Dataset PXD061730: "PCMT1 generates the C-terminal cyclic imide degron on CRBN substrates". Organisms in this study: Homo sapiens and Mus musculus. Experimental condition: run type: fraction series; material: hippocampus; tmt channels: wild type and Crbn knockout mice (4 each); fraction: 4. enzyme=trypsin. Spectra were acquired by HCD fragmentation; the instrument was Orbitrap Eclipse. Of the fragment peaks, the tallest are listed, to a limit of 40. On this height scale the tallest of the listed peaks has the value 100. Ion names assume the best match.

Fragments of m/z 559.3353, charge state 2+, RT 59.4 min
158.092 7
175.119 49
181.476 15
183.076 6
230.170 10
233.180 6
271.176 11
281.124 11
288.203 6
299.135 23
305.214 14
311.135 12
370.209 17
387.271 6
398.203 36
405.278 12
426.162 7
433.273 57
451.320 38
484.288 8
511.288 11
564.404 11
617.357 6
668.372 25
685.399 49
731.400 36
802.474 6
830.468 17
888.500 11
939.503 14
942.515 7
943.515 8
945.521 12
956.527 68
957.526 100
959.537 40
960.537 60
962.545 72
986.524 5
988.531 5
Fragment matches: y1 (175.119), y2 (288.203), y3 (387.271), y6 (685.399), b1 (433.273), b3 (617.357), b4 (731.400), b5 (830.468), y1-NH3 (158.092), y2-NH3 (271.176), y4-NH3 (484.288), y6-NH3 (668.372), a1 (405.278), a5 (802.474), PSN-H2O internal (281.124), PSN internal (299.135), PSNV internal (398.203), PSNVI internal (511.288), cleaved tag (305.214)
Best hit: (+304.21)-QPSNVIR
Probability correct: 99%
Error: -1.4 ppm
Matched intensity: 43%
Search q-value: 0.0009
Protein match: SUZ RNA-binding domain-containing (Szrd1, Q6NXN1)